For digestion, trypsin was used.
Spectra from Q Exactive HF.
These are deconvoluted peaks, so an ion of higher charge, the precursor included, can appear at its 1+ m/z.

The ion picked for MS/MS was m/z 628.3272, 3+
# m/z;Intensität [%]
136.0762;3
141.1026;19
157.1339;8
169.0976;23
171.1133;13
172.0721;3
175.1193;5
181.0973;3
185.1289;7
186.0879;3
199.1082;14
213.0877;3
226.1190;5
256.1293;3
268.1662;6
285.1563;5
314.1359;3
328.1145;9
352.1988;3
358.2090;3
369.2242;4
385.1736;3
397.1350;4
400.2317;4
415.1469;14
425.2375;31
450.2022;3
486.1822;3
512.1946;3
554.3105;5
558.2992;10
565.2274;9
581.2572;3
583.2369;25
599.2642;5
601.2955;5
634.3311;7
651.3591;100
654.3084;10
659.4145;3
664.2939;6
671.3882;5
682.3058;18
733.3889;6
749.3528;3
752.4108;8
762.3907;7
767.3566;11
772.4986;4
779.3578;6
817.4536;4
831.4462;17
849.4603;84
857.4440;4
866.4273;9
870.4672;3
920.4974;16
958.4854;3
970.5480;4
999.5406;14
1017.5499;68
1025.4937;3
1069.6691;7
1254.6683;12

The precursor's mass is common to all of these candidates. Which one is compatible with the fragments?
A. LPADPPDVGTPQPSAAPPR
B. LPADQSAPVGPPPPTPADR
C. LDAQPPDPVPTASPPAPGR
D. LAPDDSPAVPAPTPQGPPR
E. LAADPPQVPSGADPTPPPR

The answer is D. b and y ions that find a matching peak: 3 for A, 2 for B, 3 for C, 13 for D and 3 for E.

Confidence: 0.99
Interpreted peaks:
| m/z | ion |
|---|---|
| 141.10 | int. AP-CO |
| 157.13 | a2 |
| 169.10 | int. AP |
| 171.11 | int. AV |
| 175.12 | y1 |
| 181.10 | int. PT-H2O |
| 185.13 | b2 |
| 186.09 | int. QG |
| 199.11 | int. PT |
| 213.09 | int. PD |
| 226.12 | int. PQ |
| 256.13 | int. SPA |
| 268.17 | int. PAV |
| 328.11 | int. PDD |
| 352.20 | y3-NH3 |
| 369.22 | y3 |
| 415.15 | int. PDDS |
| 425.24 | y8 2+ |
| 554.31 | y5 |
| 581.26 | b6-H2O |
| 583.24 | int. PDDSPA |
| 599.26 | b6 |
| 634.33 | y6-NH3 |
| 651.36 | y6 |
| 749.35 | b8-H2O |
| 752.41 | y7 |
| 767.36 | b8 |
| 831.45 | y8-H2O |
| 849.46 | y8 |
| 866.43 | b9 |
| 920.50 | y9 |
| 999.54 | y10-H2O |
| 1017.55 | y10 |